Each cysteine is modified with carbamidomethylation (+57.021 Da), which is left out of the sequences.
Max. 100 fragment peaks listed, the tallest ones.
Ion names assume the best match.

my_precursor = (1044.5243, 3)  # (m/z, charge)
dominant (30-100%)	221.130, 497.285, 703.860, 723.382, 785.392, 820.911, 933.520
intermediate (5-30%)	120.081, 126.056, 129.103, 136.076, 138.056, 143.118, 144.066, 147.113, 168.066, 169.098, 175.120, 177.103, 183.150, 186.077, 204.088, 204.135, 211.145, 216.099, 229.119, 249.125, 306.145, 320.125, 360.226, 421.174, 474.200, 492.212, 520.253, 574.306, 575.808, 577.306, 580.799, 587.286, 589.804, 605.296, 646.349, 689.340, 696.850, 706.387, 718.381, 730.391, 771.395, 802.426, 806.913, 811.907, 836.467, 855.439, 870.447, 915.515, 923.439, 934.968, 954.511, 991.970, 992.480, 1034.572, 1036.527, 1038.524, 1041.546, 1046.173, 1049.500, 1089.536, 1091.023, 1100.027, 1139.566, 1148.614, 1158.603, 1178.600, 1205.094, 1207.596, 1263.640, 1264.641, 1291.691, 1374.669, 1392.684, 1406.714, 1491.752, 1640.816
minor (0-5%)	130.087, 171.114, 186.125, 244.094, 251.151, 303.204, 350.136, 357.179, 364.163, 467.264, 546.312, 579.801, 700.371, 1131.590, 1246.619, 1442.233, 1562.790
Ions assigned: Imm-F at 120.081 | y1-H2O+ at 129.103 | y1-NH3+ at 130.087 | Imm-Y at 136.076 | int(AV-CO) at 143.118 | y1+ at 147.113 | int(AV) at 171.114 | int(PL-CO) at 183.150 | y2-H2O+ at 186.125 | y2+ at 204.135 | int(PL) at 211.145 | int(NT) at 216.099 | a2+ at 221.130 | int(ID) at 229.119 | int(GDA) at 244.094 | b2+ at 249.125 | int(IH) at 251.151 | y3+ at 303.204 | b3+ at 306.145 | int(FGD) at 320.125 | int(DYA) at 350.136 | int(GDAI) at 357.179 | y4+ at 360.226 | int(PEH) at 364.163 | b4+ at 421.174 | y9++ at 467.264 | b5-H2O+ at 474.200 | b5+ at 492.212 | y5+ at 497.285 | int(PEHGV) at 520.253 | int(PLPEH) at 574.306 | b11-H2O++ at 580.799 | b6-H2O+ at 587.286 | b11++ at 589.804 | b6+ at 605.296 | b12++ at 646.349 | y13++ at 696.850 | b7-H2O+ at 700.371 | b13++ at 703.860 | b7+ at 718.381 | y7+ at 723.382 | b14++ at 785.392 | b15-H2O++ at 811.907 | b15++ at 820.911 | y8+ at 836.467 | b8+ at 855.439 | b16++ at 870.447 | y9-H2O+ at 915.515 | y9+ at 933.520 | b17++ at 934.968 | b9+ at 954.511 | b18++ at 992.480 | y10+ at 1034.572 | p-H2O+++ at 1038.524 | b10+ at 1041.546 | b19++ at 1049.500 | y20++ at 1089.536 | b20-H2O++ at 1091.023 | b20++ at 1100.027 | y11-NH3+ at 1131.590 | y11+ at 1148.614 | b11+ at 1178.600 | b22++ at 1205.094 | y22++ at 1207.596 | y12-NH3+ at 1246.619 | y12+ at 1263.640 | y12+ 13C at 1264.641 | b12+ at 1291.691 | y13-H2O+ at 1374.669 | y13+ at 1392.684 | b13+ at 1406.714 | y27++ at 1442.233 | y14+ at 1491.752 | y15+ at 1562.790 | b15+ at 1640.816
First choice: TFGDAIIHVSHIDYAVEDNTPLPEHGVGK
How sure: 0.99
Precursor mass error: +4.8 ppm | Explained intensity: 84% | Bond coverage: 26 of 28 | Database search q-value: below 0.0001 | Neutral mass: 3130.551 Da

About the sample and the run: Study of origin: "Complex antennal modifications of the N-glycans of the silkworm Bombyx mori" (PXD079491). The sample is from Bombyx mori. The proteins were cleaved with trypsin. The spectra come from Q Exactive HF, and fragmentation was by HCD.